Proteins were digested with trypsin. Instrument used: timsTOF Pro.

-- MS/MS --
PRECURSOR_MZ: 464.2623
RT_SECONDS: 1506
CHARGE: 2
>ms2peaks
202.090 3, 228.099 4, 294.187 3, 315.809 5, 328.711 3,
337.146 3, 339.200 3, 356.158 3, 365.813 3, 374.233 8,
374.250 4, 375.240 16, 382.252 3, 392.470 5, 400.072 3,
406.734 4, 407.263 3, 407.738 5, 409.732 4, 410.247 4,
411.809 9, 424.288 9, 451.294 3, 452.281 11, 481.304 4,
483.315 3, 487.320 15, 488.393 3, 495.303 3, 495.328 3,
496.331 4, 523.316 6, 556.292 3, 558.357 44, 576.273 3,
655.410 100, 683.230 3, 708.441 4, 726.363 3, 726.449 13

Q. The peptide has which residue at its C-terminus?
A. K = lysine.

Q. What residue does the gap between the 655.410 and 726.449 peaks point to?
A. Here the gap is 71.039, a match for alanine (A) with its residue mass of 71.037.

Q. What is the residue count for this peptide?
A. A total of 10 residues.

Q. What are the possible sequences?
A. SNAPALGLGK [confident, 99%]

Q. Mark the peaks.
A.
y4	374.233
y5	487.320
y6	558.357
y7	655.410
y8	726.449
PALG internal	339.200
PALGL internal	452.281

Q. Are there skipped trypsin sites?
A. No, none.

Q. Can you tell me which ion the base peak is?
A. Ion y7 is the peak at m/z 655.410: the last 7 residues (PALGLGK), charge 1+.

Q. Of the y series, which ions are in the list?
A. y4, y5, y6, y7 and y8.